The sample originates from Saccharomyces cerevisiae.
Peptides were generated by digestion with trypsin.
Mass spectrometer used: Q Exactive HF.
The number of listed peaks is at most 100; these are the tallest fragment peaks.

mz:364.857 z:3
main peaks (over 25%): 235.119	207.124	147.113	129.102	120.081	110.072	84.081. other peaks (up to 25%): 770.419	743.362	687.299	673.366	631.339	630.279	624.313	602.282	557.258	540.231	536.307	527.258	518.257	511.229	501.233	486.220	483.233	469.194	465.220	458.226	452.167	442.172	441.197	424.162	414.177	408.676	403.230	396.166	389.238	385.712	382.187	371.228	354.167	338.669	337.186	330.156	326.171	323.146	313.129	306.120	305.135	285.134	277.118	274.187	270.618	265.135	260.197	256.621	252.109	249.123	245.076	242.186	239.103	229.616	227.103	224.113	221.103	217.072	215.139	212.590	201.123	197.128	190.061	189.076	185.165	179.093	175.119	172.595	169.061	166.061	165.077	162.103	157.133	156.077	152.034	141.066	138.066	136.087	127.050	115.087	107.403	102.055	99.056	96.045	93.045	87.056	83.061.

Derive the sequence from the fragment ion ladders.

From precursor m/z 364.857 and charge 3+, the neutral mass comes to 1091.549 Da.

y ions read from the C-terminal end; the starting point is water plus a proton (19.018):
y1 147.113: +128.095 = K
y2 260.197: +113.084 = L/I
y3 389.238: +129.041 = E
y4 536.307: +147.069 = F
y5 673.366: +137.059 = H
y6 770.419: +97.053 = P
Subtracting the last y ion from MH+: 322.14 = an unread stretch

b ladder, starting at 1.007 for a proton, read from the N-terminus:
b(n) 323.146: +322.139 = an unread stretch
b(n) 557.258: +234.112 = a gap, perhaps A + Y, or F + S, or H + P

Together the steps give [322.139]PHFELK, with each open stretch written as its mass. Read L as L or I.

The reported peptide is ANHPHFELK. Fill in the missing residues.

Gap 322.139 -> ANH (322.139)
Its calculated mass is 1091.551 Da, and the precursor gives 1091.549.

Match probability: 0.99
Fragment annotation:
imm K-NH3: 84.081
imm N: 87.056
imm E: 102.055
imm H: 110.072
imm F: 120.081
y_1-H2O: 129.102
y_1: 147.113
b_2-NH3: 169.061
y_2-H2O: 242.186
y_2: 260.197
b_5-NH3^2+: 270.618
b_3-H2O: 305.135
b_3-NH3: 306.120
b_3: 323.146
y_5^2+: 337.186
y_3-H2O: 371.228
int(PHF): 382.187
y_6^2+: 385.712
y_3: 389.238
int(HFE-H2O): 396.166
b_7-NH3^2+: 408.676
int(HFE): 414.177
b_8-NH3^2+: 465.220
int(NHPH): 486.220
int(PHFE): 511.229
int(HFEL): 527.258
y_4: 536.307
b_5-NH3: 540.231
b_5: 557.258
int(PHFEL): 624.313
y_5: 673.366
b_6-NH3: 687.299
y_6: 770.419